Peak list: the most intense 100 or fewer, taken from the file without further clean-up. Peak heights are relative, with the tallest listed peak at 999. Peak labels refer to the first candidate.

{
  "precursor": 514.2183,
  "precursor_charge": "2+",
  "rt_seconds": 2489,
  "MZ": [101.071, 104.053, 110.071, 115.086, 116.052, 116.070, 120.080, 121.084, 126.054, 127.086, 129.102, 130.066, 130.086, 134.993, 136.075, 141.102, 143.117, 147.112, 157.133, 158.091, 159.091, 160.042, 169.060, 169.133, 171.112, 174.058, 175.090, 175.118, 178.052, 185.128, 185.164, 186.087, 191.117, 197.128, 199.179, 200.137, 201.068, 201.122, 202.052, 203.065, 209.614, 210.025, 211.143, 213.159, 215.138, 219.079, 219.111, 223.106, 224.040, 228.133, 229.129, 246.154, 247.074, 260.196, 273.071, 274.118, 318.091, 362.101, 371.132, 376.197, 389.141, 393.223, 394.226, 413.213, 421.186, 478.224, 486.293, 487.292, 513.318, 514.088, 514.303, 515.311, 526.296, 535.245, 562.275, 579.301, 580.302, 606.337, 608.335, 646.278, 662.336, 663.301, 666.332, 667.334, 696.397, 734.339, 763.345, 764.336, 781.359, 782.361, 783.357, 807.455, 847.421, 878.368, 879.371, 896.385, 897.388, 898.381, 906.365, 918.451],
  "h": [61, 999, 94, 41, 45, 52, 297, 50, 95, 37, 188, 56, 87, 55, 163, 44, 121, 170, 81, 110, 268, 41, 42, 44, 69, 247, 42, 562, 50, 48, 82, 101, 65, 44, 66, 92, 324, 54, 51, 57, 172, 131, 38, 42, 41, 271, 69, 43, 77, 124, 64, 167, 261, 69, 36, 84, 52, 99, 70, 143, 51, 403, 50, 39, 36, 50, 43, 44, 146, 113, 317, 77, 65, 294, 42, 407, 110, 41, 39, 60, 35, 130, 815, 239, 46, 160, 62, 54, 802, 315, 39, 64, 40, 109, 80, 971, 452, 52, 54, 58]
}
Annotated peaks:
- 175.118: y1 +R
- 246.154: y2 +A
- 393.223: y3 +F
- 579.301: y4 +W
- 666.332: y5 +S
- 781.359: y6 +D
- 896.385: y7 +D
- 247.074: b2 +MD
- 362.101: b3 +D
- 158.091: y1-NH3
- 229.129: y2-NH3
- 376.197: y3-NH3
- 562.275: y4-NH3
- 763.345: y6-H2O
- 764.336: y6-NH3
- 878.368: y7-H2O
- 219.079: a2
- 191.117: int(FA-CO)
- 203.065: int(DS)
- 219.111: int(FA)
- 274.118: int(SW)
- 318.091: int(DDS)
- 371.132: int(DSW-H2O)
- 389.141: int(DSW)
- 421.186: int(SWF)
- 104.053: M immonium
- 120.080: F immonium
- 159.091: W immonium
- 121.084: F immonium isotope
- 394.226: y3 isotope
- 580.302: y4 isotope
- 667.334: y5 isotope
- 782.361: y6 isotope
- 783.357: y6 2nd isotope
- 879.371: y7-H2O isotope
- 897.388: y7 isotope
Best hit: MDDSWFAR
ID confidence: 0.99
Alternatives: none
Mods: none; Formula: C45H62N12O14S; Calculated mass: 1026.4229 Da; Explained intensity: 61%; Bonds covered: 7 of 7; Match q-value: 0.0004; Measured neutral mass: 1026.422 Da; Stretches of unproven order: none
Probably mixed in: ANINIVAIAQGSSER/3 at m/z 514.95, with b2 186.087, b4 413.213, y4 478.224, b5 526.296, y5 535.245, y6 663.301, b7 696.397, y7 734.339, y8 847.421

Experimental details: For digestion, trypsin was used. These spectra were measured on Q Exactive HF.